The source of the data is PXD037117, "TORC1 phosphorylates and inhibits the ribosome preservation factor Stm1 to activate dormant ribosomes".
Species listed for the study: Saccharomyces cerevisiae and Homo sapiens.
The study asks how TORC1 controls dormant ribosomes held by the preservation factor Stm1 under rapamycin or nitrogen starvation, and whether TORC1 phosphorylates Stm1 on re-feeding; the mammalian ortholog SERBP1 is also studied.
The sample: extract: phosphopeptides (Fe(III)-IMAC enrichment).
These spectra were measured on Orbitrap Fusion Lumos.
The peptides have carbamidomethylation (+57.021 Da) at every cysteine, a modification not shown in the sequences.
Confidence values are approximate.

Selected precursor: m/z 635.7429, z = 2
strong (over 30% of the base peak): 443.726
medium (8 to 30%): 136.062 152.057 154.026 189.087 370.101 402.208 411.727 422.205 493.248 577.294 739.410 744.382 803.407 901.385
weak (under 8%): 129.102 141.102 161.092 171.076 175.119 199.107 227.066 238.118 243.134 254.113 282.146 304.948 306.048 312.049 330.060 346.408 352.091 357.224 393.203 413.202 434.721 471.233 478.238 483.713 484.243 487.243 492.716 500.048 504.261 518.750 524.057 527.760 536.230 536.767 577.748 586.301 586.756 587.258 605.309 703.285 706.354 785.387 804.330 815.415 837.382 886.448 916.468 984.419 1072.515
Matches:
#1 TST[Phospho]PTTM[Oxidation]LS[Phospho]R [good, 95%]
Calculated monoisotopic mass: 1269.4713 Da
Intensity explained: 28%
Order taken from the database: T1-S2, T6-S9
Annotated peaks: a2 (161.092), b2-H2O (171.076), y1 (175.119), b2 (189.087), b3-H2O (352.091), y3-H3PO4 (357.224), b3 (370.101), y7-H3PO4 2+ (402.208), y8-H3PO4 2+ (492.716), y4-H3PO4 (504.261), y9-H3PO4 2+ (536.230), precursor-H3PO4 2+ (586.756), precursor-H3PO4 2+ isotope (587.258), y5-H3PO4 (605.309), y5 (703.285), y6-H3PO4 (706.354), y7-H3PO4 (803.407), y6 (804.330), y7-CH4SO (837.382), y7 (901.385), y8-H3PO4 (984.419)